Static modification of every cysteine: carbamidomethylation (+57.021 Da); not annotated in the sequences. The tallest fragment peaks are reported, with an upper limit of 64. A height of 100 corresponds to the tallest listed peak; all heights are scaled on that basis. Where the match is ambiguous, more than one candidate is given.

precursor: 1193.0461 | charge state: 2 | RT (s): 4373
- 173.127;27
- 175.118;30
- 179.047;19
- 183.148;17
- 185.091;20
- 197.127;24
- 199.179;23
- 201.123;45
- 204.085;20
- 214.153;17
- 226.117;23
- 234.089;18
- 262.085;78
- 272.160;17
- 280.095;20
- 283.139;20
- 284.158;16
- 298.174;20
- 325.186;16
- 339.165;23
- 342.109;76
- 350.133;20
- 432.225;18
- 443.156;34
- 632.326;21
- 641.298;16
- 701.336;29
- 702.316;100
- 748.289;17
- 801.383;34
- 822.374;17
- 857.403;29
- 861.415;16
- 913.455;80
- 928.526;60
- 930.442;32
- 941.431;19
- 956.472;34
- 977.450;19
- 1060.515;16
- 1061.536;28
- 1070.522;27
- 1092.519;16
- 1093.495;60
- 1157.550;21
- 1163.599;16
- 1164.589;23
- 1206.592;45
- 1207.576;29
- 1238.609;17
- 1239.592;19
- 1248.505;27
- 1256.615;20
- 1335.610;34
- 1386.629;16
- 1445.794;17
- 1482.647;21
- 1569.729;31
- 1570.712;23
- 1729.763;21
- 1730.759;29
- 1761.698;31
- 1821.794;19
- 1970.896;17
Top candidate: SPIFGPEEVNSVEGNSVSITCY
Match confidence: probable, 90%
Also possible: none in contention
Mods: only the fixed ones
Formula: C103H157N25O38S
Explained intensity: 18%
Backbone bonds with an ion: 9 of 21
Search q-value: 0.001
Source protein: Polymeric immunoglobulin receptor (PIGR, P01833)
Protein positions: 20-41
Neutral mass: 2384.078 Da
Termini: one end was not made by the enzyme
Order not shown by the fragments: S1-P2, F4-E8, E13-I19, C21-Y22
Labelled peaks: 342.109 is y2 | 443.156 is y3 | 185.091 is b2 | 298.174 is b3 | 857.403 is b8 | 956.472 is b9 | 1070.522 is b10 | 1157.550 is b11 | 1256.615 is b12 | 1238.609 is b12-H2O | 1239.592 is b12-NH3

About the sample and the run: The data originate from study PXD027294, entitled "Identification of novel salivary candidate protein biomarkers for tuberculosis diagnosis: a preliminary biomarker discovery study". The biological material was derived from Homo sapiens. Salivary proteins methanol/chloroform precipitated, FASP trypsin digestion, C18 desalting; nanoLC C18 (60 min 6-40% acetonitrile gradient) on Q Exactive Orbitrap, top-10 data-dependent acquisition, positive mode. Experimental condition: material: saliva. Enzyme: trypsin. MS instrument: Q Exactive | fragmentation: HCD.